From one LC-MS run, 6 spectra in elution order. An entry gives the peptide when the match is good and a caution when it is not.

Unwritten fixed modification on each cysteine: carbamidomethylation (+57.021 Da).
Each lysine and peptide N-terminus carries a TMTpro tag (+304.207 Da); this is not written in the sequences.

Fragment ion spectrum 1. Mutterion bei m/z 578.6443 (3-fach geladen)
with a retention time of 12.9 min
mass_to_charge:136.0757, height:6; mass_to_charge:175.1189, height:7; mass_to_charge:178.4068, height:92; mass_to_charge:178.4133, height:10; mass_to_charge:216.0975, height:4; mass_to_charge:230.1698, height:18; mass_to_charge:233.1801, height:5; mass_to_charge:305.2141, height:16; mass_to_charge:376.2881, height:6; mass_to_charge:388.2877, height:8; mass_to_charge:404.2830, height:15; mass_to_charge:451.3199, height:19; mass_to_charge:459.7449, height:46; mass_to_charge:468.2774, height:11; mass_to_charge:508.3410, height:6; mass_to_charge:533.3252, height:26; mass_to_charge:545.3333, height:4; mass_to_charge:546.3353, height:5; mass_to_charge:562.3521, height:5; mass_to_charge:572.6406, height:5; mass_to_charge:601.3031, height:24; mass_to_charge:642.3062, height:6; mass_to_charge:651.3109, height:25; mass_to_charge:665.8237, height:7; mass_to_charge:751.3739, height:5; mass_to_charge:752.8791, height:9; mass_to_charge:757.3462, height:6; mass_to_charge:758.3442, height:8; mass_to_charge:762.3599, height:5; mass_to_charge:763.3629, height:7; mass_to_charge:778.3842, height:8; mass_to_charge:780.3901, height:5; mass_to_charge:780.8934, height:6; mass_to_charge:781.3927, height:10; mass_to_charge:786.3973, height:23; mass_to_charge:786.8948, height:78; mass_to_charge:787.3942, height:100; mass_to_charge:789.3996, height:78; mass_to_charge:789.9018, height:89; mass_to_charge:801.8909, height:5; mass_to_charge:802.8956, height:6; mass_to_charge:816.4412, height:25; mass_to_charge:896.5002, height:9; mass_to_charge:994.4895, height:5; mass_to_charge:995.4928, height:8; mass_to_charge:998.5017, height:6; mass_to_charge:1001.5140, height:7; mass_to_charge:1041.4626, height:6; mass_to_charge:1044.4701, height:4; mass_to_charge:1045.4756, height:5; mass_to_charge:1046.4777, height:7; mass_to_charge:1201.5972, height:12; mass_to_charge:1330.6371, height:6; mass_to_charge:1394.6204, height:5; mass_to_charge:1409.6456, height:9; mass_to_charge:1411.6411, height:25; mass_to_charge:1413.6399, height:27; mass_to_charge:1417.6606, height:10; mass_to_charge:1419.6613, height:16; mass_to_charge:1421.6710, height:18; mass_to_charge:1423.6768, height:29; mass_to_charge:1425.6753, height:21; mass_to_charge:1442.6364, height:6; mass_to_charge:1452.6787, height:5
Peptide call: VEPADASGTEK plus a sodium ion in place of a proton (+21.982 Da), site not determined
Probability correct: 40%
Lower-ranked matches: something unlisted, 60%
Measured neutral mass: 1732.911 Da
Ions assigned:
* 305.2141 = intact tag
* 376.2881 = a1
* 404.2830 = b1
* 451.3199 = y1
* 533.3252 = b2
* 562.3521 = y2-18
* 572.6406 = prec-18(3+)
* 601.3031 = y9(2+)
* 665.8237 = y10(2+)
* 896.5002 = y6
* 1201.5972 = y9
* 1330.6371 = y10

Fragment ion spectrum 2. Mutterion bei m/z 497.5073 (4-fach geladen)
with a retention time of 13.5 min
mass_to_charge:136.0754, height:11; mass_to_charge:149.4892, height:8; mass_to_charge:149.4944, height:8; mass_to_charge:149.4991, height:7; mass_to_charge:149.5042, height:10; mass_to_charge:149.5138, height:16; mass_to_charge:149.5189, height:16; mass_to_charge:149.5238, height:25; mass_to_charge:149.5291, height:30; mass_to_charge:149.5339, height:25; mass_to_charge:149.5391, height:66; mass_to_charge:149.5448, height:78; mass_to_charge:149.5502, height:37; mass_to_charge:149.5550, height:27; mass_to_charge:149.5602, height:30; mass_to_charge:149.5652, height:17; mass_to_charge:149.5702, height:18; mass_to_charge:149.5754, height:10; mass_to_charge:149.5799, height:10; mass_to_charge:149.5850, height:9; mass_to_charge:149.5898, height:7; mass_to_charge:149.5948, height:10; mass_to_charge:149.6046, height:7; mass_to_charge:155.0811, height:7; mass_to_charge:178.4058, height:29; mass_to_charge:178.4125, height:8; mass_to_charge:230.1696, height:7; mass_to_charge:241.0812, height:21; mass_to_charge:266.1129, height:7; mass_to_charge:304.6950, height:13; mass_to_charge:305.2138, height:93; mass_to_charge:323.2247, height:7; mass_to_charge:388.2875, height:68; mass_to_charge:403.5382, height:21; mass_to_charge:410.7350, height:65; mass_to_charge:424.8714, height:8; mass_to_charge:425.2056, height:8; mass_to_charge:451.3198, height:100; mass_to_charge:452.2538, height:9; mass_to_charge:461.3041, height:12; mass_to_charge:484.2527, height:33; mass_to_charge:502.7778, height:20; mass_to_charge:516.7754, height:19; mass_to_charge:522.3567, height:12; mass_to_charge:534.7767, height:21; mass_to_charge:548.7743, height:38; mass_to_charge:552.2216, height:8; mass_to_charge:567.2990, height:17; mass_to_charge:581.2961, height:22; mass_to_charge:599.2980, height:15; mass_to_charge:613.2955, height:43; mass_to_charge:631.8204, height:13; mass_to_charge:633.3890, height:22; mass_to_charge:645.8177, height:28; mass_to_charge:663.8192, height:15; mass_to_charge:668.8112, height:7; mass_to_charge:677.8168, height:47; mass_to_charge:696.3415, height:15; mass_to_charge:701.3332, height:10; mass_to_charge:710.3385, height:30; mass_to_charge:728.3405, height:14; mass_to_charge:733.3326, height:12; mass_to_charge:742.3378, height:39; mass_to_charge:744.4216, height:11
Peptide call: FRPDM[Oxidation]EEEE[Dehydrated]AK
Probability correct: 75%
Lower-ranked matches: FRPDM[Oxidation]EEE[Dehydrated]EAK, 10%
The doubt is over which residue is modified.
From protein: Proteasome subunit beta type-7 (PSMB7, Q99436)
Protein positions: 185-195
Measured neutral mass: 1986.000 Da
Ions assigned (top candidate):
* 304.6950 = b2(2+)
* 305.2138 = intact tag
* 410.7350 = b4(2+)
* 451.3198 = y1
* 484.2527 = b5(2+)
* 522.3567 = y2
* 548.7743 = b6(2+)
* 613.2955 = b7(2+)
* 633.3890 = y3
* 668.8112 = b8-18(2+)
* 677.8168 = b8(2+)
* 733.3326 = b9(2+)
* 744.4216 = y4-18

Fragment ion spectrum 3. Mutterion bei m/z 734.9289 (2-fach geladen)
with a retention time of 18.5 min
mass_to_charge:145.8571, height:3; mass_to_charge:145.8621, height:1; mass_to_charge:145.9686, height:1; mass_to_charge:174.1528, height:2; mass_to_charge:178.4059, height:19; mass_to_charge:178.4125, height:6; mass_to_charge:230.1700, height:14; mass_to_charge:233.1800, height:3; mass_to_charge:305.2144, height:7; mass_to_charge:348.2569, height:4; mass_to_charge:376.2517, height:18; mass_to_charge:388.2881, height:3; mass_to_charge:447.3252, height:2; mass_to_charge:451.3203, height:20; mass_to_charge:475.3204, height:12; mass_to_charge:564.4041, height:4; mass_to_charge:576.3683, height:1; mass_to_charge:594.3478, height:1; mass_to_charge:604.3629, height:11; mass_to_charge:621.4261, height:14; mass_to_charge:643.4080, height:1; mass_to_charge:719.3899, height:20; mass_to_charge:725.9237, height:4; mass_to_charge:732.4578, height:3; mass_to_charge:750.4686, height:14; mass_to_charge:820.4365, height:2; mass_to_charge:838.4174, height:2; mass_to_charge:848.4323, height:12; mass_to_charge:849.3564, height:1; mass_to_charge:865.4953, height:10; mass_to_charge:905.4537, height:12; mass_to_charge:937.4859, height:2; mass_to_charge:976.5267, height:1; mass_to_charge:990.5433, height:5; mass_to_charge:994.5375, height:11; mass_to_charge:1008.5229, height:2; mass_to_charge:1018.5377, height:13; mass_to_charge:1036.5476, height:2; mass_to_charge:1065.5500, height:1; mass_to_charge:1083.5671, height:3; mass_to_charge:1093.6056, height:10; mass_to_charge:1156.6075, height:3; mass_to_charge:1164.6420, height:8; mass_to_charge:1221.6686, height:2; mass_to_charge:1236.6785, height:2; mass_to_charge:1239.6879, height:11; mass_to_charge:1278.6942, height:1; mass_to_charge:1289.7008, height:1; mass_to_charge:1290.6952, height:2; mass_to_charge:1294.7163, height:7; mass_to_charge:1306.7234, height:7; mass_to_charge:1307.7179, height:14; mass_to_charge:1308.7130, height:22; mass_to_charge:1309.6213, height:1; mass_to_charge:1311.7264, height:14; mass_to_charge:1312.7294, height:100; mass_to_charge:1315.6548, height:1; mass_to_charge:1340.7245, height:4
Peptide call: AVEDEGLK
Probability correct: 99%
Lower-ranked matches: none close
From protein: Heat shock 70 kDa protein 1A (HSPA1A, P0DMV8)
Protein positions: 552-559
Measured neutral mass: 1467.843 Da
Ions assigned:
* 305.2144 = intact tag
* 348.2569 = a1
* 376.2517 = b1
* 447.3252 = a2
* 451.3203 = y1
* 475.3204 = b2
* 564.4041 = y2
* 576.3683 = a3
* 604.3629 = b3
* 621.4261 = y3
* 719.3899 = b4
* 725.9237 = prec-18(2+)
* 732.4578 = y4-18
* 750.4686 = y4
* 820.4365 = a5
* 848.4323 = b5
* 865.4953 = y5
* 905.4537 = b6
* 976.5267 = y6-18
* 990.5433 = a7
* 994.5375 = y6
* 1018.5377 = b7
* 1093.6056 = y7

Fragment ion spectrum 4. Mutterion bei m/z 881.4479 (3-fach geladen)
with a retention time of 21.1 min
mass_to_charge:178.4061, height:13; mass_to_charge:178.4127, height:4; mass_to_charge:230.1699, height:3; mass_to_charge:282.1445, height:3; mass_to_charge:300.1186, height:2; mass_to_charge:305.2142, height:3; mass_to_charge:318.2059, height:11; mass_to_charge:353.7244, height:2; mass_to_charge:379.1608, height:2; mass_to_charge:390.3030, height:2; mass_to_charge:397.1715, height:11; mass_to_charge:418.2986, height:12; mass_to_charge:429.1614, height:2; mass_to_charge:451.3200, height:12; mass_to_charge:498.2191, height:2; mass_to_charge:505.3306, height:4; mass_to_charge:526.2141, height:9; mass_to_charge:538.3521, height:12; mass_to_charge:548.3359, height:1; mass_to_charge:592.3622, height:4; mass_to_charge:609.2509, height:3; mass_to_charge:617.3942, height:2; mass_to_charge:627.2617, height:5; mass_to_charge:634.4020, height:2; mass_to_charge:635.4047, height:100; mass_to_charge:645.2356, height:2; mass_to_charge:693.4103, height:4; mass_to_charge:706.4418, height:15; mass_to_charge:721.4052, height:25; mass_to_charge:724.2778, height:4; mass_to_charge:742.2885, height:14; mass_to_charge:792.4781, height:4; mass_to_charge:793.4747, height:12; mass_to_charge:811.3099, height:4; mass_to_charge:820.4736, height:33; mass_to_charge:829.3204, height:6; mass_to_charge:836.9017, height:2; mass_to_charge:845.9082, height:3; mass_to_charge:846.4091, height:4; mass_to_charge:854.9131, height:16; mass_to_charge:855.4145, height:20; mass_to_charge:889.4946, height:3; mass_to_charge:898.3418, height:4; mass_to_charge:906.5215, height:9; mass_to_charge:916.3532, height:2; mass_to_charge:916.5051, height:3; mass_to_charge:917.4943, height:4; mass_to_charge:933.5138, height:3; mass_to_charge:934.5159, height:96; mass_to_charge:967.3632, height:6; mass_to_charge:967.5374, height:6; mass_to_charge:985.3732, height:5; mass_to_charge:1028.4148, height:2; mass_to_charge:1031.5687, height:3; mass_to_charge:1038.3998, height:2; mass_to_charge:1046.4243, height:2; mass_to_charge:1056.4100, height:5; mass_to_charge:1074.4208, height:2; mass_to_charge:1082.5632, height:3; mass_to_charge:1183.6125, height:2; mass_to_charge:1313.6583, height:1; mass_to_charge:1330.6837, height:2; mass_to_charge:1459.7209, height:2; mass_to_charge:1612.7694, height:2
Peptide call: ISSEVNPPSDETDSSSAPSK
Probability correct: 99%
Lower-ranked matches: none close
From protein: Eukaryotic translation initiation factor 4 gamma 2 (EIF4G2, P78344)
Protein positions: 780-799
Measured neutral mass: 2641.322 Da
Ions assigned:
* 282.1445 = int. PPS
* 300.1186 = int. PSD
* 305.2142 = intact tag
* 318.2059 = y3(2+)
* 353.7244 = y4(2+)
* 390.3030 = a1
* 397.1715 = int. PPSD
* 418.2986 = b1
* 429.1614 = int. PSDE
* 451.3200 = y1
* 505.3306 = b2
* 526.2141 = int. PPSDE
* 538.3521 = y2
* 592.3622 = b3
* 617.3942 = y3-18
* 627.2617 = int. PPSDET
* 635.4047 = y3
* 645.2356 = int. PSDETD
* 693.4103 = a4
* 706.4418 = y4
* 721.4052 = b4
* 792.4781 = a5
* 793.4747 = y5
* 820.4736 = b5
* 845.9082 = y14-18(2+)
* 846.4091 = y14-18(2+)+i
* 854.9131 = y14(2+)
* 855.4145 = y14(2+)+i
* 906.5215 = a6
* 916.5051 = b6-18
* 917.4943 = b6-17
* 934.5159 = b6
* 967.5374 = y7
* 1031.5687 = b7
* 1082.5632 = y8
* 1183.6125 = y9
* 1313.6583 = b10-17
* 1330.6837 = b10
* 1459.7209 = b11

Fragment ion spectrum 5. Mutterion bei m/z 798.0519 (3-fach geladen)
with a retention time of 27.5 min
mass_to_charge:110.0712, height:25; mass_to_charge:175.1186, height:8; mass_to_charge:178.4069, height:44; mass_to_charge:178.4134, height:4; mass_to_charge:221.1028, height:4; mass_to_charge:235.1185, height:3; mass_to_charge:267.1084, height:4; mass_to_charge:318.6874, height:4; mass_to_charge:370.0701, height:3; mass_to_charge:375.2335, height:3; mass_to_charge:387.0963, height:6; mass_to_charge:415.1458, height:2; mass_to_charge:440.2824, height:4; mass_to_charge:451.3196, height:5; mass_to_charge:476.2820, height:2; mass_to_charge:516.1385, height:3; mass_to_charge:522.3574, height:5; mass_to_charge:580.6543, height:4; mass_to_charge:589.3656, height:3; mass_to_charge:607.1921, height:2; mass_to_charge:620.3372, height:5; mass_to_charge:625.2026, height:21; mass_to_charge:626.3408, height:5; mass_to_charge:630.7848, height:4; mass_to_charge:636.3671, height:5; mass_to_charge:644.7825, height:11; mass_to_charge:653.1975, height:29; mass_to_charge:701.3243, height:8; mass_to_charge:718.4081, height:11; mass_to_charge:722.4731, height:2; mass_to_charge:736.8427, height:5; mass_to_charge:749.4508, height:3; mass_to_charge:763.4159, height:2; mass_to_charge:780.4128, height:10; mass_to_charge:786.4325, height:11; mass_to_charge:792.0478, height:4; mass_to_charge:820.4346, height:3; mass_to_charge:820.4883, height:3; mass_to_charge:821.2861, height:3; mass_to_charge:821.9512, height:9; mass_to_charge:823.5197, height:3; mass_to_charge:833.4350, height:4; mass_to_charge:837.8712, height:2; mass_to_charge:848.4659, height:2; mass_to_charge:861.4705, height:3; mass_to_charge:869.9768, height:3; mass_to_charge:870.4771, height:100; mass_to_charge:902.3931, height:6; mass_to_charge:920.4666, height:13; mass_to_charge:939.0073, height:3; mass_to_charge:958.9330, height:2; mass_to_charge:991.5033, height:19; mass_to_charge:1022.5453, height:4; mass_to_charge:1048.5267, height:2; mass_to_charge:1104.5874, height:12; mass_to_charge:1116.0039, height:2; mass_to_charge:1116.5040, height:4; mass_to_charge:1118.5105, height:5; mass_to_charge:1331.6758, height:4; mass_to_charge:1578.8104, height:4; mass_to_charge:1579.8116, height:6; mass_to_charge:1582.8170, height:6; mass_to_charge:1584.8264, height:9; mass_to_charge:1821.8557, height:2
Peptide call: CN[Ammonia-loss]EEHPAYLASDEITTVR
Probability correct: 65%
Lower-ranked matches: something unlisted, 35%
Measured neutral mass: 2391.134 Da
Ions assigned:
* 110.0712 = imm. H
* 175.1186 = y1
* 375.2335 = y3
* 476.2820 = y4
* 589.3656 = y5
* 644.7825 = b8(2+)
* 701.3243 = b9(2+)
* 718.4081 = y6
* 736.8427 = b10(2+)
* 792.0478 = prec-18(3+)
* 833.4350 = y7
* 837.8712 = b12(2+)
* 902.3931 = b13(2+)
* 920.4666 = y8
* 958.9330 = b14(2+)
* 991.5033 = y9
* 1104.5874 = y10

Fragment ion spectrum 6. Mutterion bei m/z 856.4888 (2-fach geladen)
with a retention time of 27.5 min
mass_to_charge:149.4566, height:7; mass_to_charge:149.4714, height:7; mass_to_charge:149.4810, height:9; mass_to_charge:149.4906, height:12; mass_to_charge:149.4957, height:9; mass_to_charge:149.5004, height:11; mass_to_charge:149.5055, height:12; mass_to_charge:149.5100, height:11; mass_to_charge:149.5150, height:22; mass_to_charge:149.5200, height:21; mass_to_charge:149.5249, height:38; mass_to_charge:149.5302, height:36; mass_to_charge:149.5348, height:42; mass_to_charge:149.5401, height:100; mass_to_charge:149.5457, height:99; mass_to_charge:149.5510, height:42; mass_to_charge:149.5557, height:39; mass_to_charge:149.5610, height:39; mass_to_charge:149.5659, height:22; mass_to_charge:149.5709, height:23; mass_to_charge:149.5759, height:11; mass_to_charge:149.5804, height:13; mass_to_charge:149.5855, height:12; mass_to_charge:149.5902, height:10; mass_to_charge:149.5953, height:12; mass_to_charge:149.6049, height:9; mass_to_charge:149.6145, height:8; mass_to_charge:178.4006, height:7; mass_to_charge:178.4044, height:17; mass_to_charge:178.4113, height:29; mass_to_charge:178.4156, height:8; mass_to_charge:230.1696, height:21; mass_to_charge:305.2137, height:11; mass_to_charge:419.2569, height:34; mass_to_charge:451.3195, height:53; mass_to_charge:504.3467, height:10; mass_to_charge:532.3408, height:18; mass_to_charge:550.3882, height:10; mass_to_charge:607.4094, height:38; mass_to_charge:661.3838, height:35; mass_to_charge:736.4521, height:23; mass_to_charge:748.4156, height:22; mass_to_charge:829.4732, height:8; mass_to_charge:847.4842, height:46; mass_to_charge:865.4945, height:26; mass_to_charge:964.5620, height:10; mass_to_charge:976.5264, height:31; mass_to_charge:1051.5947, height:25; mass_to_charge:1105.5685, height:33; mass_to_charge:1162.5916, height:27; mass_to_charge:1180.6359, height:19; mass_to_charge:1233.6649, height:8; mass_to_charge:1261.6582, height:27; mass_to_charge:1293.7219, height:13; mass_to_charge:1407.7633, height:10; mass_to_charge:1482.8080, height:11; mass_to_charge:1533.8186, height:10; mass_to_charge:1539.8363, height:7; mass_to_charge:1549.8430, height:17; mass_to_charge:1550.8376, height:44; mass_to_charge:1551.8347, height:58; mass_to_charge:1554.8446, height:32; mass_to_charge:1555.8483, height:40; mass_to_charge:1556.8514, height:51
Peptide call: NIESVEEGVK
Probability correct: 99%
Lower-ranked matches: none close
From protein: Nuclear receptor-binding protein (NRBP1, Q9UHY1)
Protein positions: 450-459
Measured neutral mass: 1710.963 Da
Ions assigned:
* 305.2137 = intact tag
* 419.2569 = b1
* 451.3195 = y1
* 504.3467 = a2
* 532.3408 = b2
* 550.3882 = y2
* 607.4094 = y3
* 661.3838 = b3
* 736.4521 = y4
* 748.4156 = b4
* 829.4732 = b5-18
* 847.4842 = b5
* 865.4945 = y5
* 964.5620 = y6
* 976.5264 = b6
* 1051.5947 = y7
* 1105.5685 = b7
* 1162.5916 = b8
* 1180.6359 = y8
* 1233.6649 = a9
* 1261.6582 = b9
* 1293.7219 = y9

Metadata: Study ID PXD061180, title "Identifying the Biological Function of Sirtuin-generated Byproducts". Species: Homo sapiens. Conditions of this sample: strain: HCT116; material: cell lysate; extract: soluble fraction after 48-58 °C heat gradient; multiplexed treatments: water control, O-acetyl-ADP-ribose, ADP-ribose, nicotinamide, NAD, AMP (1 mM each). The digesting enzyme was trypsin. The mass spectrometer used was Orbitrap Fusion Lumos, with HCD as the fragmentation method.